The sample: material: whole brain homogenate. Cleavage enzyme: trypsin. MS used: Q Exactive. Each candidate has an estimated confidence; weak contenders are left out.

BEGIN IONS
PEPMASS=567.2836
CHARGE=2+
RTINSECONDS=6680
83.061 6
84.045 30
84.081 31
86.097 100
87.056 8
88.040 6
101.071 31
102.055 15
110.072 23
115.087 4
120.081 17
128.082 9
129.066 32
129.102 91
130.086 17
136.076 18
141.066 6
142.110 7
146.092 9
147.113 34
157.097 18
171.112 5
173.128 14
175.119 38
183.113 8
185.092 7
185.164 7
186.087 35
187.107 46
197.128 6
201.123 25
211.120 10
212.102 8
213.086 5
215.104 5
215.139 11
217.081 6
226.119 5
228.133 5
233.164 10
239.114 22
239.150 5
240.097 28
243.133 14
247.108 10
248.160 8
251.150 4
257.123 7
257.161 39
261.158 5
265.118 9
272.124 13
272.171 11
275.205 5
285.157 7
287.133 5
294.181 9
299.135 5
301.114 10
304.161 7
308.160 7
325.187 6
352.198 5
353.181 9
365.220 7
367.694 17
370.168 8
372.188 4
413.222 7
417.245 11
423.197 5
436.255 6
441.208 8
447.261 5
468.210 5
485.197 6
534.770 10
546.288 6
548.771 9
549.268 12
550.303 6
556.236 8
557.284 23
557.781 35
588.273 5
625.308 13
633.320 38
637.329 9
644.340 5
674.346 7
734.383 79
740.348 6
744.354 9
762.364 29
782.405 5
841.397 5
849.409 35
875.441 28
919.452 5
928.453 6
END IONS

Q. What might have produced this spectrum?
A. GAGVDPSNAAFK (confidence 0.99)

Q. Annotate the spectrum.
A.
  147.113 y1
  294.181 y2
  365.220 y3
  436.255 y4
  550.303 y5
  637.329 y6
  734.383 y7
  367.694 y7++
  849.409 y8
  129.066 b2
  186.087 b3
  285.157 b4
  129.102 y1-H2O
  130.086 y1-NH3
  101.071 a2
  257.161 a4
  228.133 int AGV
  257.123 int NAA
  272.124 int GVD
  299.135 int PSN
  441.208 int PSNAA
  588.273 int PSNAAF
  84.081 K-NH3 immonium
  87.056 N immonium
  88.040 D immonium
  120.081 F immonium

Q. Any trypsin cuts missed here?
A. Count: 0.